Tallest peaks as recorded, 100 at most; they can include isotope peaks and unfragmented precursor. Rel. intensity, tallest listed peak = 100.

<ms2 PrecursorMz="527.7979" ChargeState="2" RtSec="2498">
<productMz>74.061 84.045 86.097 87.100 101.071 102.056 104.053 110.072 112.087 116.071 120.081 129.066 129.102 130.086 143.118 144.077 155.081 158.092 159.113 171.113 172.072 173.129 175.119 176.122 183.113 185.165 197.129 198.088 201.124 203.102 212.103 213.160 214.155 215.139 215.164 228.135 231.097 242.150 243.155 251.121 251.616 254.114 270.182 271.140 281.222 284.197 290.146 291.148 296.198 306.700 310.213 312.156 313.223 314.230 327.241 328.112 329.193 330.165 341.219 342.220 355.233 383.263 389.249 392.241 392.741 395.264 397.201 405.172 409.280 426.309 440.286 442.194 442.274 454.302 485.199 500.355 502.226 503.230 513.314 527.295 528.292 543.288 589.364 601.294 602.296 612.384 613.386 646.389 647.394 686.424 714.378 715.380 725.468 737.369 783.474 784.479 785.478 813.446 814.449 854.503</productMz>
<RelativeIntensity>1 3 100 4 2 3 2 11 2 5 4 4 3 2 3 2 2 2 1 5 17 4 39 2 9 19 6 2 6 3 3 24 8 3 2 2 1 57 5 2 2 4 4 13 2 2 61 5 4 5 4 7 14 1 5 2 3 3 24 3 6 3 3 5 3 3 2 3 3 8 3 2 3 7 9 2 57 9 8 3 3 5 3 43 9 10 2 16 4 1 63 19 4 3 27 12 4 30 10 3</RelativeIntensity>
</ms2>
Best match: AGIVLVPDDR
Reliability: secure, 99%
Mods: none | Chemical formula: C46H79N13O15 | Calculated mass: 1053.5819 Da | Error: -0.6 ppm | Bond coverage: 8 of 9 | Order taken from the database: A1-G2
Assignments: 86.097 (imm L/I), 87.100 (imm L/I 13C), 101.071 (a2), 112.087 (imm R-NH3), 129.066 (b2), 143.118 (internal GI-CO), 158.092 (y1-NH3), 171.113 (internal GI), 175.119 (y1), 176.122 (y1 13C), 185.165 (internal IV-CO), 197.129 (internal VP), 213.160 (internal IV), 214.155 (a3), 242.150 (b3), 243.155 (b3 13C), 270.182 (internal GIV), 290.146 (y2), 291.148 (y2 13C), 310.213 (internal LVP), 312.156 (internal VPD), 313.223 (a4), 328.112 (internal PDD), 341.219 (b4), 342.220 (b4 13C), 383.263 (internal GIVL), 405.172 (y3), 409.280 (internal VLVP), 426.309 (a5), 454.302 (b5), 485.199 (y4-NH3), 502.226 (y4), 503.230 (y4 13C), 601.294 (y5), 602.296 (y5 13C), 714.378 (y6), 715.380 (y6 13C), 813.446 (y7), 814.449 (y7 13C)
Likely co-fragmented peptide: NGVPGELLVR (2+), giving 172.072 (b2), 271.140 (b3), 500.355 (y4), 686.424 (y6), 783.474 (y7)

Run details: Sample source (organism): Frankia alni ACN14a. Digested with trypsin. Acquisition was done on Q Exactive.